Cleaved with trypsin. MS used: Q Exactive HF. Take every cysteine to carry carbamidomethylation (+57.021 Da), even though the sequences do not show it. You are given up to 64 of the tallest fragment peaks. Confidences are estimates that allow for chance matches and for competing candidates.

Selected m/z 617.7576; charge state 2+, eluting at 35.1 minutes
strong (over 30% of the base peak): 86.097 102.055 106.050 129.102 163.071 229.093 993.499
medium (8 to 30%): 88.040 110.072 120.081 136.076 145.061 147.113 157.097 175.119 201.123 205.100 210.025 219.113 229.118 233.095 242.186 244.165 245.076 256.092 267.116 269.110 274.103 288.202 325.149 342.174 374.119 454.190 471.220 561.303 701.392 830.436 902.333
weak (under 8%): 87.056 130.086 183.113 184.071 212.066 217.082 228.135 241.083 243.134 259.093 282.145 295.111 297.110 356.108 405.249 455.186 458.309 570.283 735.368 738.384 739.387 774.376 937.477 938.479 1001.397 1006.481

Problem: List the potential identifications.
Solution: NNLEVEDEEGS (prob. 0.99)

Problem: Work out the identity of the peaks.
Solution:
86.097 → immonium L/I
87.056 → a1
88.040 → y1-H2O
102.055 → immonium E
106.050 → y1
145.061 → y2-H2O
163.071 → y2
212.066 → b2-NH3
229.093 → b2
274.103 → y3-H2O
325.149 → b3-NH3
342.174 → b3
356.108 → internal EDE-H2O
374.119 → internal EDE
454.190 → b4-NH3
471.220 → b4
570.283 → b5

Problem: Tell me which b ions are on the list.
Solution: b2, b3, b4 and b5.

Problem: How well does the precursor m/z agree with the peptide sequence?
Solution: From the calculated m/z, 617.7571, an error of +0.8 ppm follows.

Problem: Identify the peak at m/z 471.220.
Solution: That's b4 at m/z 471.220, in other words the first 4 residues (NNLE), charge 1+.

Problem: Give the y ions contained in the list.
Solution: y1 and y2.